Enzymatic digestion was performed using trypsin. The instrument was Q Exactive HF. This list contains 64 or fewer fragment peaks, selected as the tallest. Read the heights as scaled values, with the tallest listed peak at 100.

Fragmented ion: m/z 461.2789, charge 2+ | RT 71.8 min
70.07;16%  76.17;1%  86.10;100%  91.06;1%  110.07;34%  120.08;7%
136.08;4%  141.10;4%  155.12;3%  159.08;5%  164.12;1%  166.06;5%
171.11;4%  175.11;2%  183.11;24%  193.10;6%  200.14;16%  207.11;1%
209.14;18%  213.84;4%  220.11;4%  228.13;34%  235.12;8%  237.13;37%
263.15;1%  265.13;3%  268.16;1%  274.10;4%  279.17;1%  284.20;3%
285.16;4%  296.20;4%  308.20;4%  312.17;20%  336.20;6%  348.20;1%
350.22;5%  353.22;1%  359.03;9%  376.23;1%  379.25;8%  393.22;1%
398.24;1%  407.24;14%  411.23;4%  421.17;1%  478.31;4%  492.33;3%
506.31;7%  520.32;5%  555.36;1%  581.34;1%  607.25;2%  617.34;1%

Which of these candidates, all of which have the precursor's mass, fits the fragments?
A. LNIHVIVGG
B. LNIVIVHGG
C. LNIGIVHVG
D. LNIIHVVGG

LNIGIVHVG, candidate C.

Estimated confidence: secure, 99%
Peak assignments: imm(L/I) 86.10 | imm(H) 110.07 | internal IG 171.11 | y2 175.11 | a2 200.14 | internal VH-CO 209.14 | b2 228.13 | internal VH 237.13 | internal IGI 284.20 | internal NIG 285.16 | y3 312.17 | internal VHV 336.20 | internal IVH 350.22 | y4-H2O 393.22 | b4 398.24 | internal GIVH 407.24 | y4 411.23 | y6 581.34